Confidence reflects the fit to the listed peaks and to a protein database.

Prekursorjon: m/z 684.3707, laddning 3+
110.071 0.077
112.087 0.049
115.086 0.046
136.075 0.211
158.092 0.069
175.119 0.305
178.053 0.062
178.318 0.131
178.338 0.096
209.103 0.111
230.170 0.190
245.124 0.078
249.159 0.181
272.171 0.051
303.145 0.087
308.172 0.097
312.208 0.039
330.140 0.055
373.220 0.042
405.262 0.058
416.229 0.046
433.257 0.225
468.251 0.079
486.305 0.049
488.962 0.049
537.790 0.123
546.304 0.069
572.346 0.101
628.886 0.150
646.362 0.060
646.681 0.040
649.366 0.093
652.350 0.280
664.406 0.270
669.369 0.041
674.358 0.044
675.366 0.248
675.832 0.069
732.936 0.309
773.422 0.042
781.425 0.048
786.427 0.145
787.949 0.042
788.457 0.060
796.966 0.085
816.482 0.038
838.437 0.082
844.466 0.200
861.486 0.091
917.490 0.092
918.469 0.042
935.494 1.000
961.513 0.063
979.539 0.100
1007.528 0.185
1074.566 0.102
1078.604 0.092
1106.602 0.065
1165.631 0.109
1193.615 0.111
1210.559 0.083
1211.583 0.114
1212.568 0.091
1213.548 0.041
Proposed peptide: NSQEQHALK[+229.1629]HYLTPR 99%
Molecular formula: C87[13C]4H144N27[15N]O26 | Error: -0.4 ppm | Share of listed intensity explained: 33% | Cleavages seen: 13 of 14 | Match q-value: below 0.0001 | Protein's organism: Homo sapiens | Order taken from the database: S2-Q3
Assignments: H immonium 110.071; R-NH3 immonium 112.087; Y immonium 136.075; y1-NH3 158.092; y1 175.119; cleaved tag 230.170; y2 272.171; b3 330.140; y3 373.220; y4 486.305; y7^2 572.346; y8^2 628.886; y14^3 646.362; y5 649.366; y9^2 664.406; y10^2 732.936; y6 786.427; y11-NH3^2 788.457; y11^2 796.966; y12^2 861.486

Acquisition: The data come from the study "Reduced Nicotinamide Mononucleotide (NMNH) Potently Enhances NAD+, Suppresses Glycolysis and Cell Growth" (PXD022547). Sample source (organism): Homo sapiens. The sample: material: cultured cells. Digestion enzyme: trypsin. The peptide ions were fragmented by HCD; the mass spectrometer was Orbitrap Fusion Lumos.